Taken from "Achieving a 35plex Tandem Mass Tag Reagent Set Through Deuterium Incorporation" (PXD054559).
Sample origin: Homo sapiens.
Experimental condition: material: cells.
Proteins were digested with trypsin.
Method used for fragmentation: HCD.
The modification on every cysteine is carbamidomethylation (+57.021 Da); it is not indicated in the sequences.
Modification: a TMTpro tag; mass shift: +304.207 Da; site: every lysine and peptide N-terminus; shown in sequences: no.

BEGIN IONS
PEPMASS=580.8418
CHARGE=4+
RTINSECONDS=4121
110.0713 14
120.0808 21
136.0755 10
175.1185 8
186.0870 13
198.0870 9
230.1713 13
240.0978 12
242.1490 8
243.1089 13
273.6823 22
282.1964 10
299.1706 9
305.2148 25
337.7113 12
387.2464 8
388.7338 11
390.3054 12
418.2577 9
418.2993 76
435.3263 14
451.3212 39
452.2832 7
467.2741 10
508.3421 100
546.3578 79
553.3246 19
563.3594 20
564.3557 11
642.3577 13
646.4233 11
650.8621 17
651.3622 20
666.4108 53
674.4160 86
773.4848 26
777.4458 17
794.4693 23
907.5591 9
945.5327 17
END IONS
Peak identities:
- internal GQ, 186.0870
- internal IQ, 242.1490
- internal GQG, 243.1089
- internal LGQ, 299.1706
- cleaved tag, 305.2148
- y5-H2O 2+, 388.7338
- a1, 390.3054
- b1, 418.2993
- y1, 451.3212
- y2, 508.3421
- b2, 546.3578
- a3, 646.4233
- y4, 666.4108
- b3, 674.4160
- b4, 773.4848
- y5-NH3, 777.4458
- y5, 794.4693
- y6, 907.5591
- b6, 945.5327
First choice: LQQVN(+0.98)GLGQGLIQSAGK
Probability correct: 95%
PTMs: deamidation on N5
Formula: C89[13C]14H176N24[15N]4O31
Precursor error: -1.1 ppm
Share of listed intensity explained: 69%
Bonds covered: 10 of 16
Species: Homo sapiens
Precursor neutral mass: 2319.338 Da
Residues whose order the peaks leave open: N5-G6, L7-L11, S14-A15